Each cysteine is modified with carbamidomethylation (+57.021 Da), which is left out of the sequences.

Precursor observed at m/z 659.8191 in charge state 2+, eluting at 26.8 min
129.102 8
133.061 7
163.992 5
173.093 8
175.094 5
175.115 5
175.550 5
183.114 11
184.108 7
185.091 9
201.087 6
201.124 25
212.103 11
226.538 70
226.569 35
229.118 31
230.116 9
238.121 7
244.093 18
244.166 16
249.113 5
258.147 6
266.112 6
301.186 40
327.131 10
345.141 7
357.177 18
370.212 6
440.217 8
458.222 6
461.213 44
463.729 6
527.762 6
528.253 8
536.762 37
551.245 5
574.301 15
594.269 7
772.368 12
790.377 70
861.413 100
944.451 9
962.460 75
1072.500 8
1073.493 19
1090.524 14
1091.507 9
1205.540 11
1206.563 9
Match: LDQTAESICGPK - almost certain
Formula: C54H91N15O21S
Calculated mass: 1317.6235 Da
Precursor mass error: +0.1 ppm
Bonds covered: 9 of 11
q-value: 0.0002
Observed mass: 1317.624 Da
Annotated peaks: 129.102 = y1-H2O, 173.093 = internal-TA, 201.087 = internal-AE, 201.124 = a2, 229.118 = b2, 244.093 = internal-DQ, 244.166 = y2, 301.186 = y3, 327.131 = internal-DQT-H2O, 345.141 = internal-DQT, 357.177 = b3, 440.217 = b4-H2O, 458.222 = b4, 461.213 = y4, 536.762 = y10-H2O++, 574.301 = y5, 594.269 = y11-H2O++, 772.368 = y7-H2O, 790.377 = y7, 861.413 = y8, 944.451 = y9-H2O, 962.460 = y9, 1072.500 = y10-H2O, 1073.493 = y10-NH3, 1090.524 = y10, 1205.540 = y11

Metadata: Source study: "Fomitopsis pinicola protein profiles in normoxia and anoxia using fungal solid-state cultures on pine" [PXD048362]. The material is from Fomitopsis pinicola. Cleaved with trypsin. For these measurements the instrument was Orbitrap Exploris 480.